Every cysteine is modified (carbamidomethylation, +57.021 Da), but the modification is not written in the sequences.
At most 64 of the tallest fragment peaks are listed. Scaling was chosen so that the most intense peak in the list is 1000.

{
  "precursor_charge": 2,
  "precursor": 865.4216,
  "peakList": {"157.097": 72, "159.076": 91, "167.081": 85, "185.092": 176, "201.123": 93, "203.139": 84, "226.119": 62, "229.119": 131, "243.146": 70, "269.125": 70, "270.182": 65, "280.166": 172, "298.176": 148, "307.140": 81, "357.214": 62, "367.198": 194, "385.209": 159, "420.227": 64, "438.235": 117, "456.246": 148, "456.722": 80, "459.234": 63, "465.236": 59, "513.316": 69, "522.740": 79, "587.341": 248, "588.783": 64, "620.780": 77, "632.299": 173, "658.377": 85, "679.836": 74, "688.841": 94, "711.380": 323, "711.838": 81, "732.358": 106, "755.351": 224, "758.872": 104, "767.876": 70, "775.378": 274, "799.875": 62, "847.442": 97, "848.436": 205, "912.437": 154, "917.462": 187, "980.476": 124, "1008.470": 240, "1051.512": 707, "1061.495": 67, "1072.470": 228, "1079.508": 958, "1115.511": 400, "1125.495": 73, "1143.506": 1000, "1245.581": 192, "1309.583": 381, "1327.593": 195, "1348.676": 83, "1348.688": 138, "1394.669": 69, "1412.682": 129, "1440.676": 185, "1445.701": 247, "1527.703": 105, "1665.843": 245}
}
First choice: IKDRM[Oxidation]DHCAPSLSAL
Certainty: firm
PTMs: oxidation on M5 | Calculated monoisotopic mass: 1728.8287 Da | Bond coverage: 11 of 14 | Species: Caenorhabditis elegans | Observed mass: 1728.829 Da
Matched peaks: y2 203.139, PSL-H2O internal 280.166, PSL internal 298.176, b3 357.214, PSLS internal 385.209, PSLSA internal 456.246, b7++ 456.722, b4 513.316, y6 587.341, b10++ 620.780, y7 658.377, b6-CH4SO 711.380, b12-H2O++ 711.838, b13-H2O++ 755.351, b6 775.378, b14++ 799.875, b7-CH4SO 848.436, b7 912.437, b8-CH4SO 1008.470, b8 1072.470, b9-CH4SO 1079.508, a9 1115.511, b9-H2O 1125.495, b9 1143.506, b11-H2O 1309.583, b11 1327.593, a12 1412.682, b12 1440.676, b13 1527.703

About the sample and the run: The origin of the sample is Caenorhabditis elegans. The sample: strain: syp-4::ha(ie29); gfp::cosa-1(meIs8); genotype: HA-tagged SYP-4, GFP-tagged COSA-1; material: meiotic nuclei from germline; time: young adult (48 hours after L1); medium: peptone-enriched nematode growth medium with E. coli OP50; treatment: bait: anti-HA antibody (SYP-4::HA); extract: anti-HA immunoprecipitation, in-gel digestion. Protease used: chymotrypsin.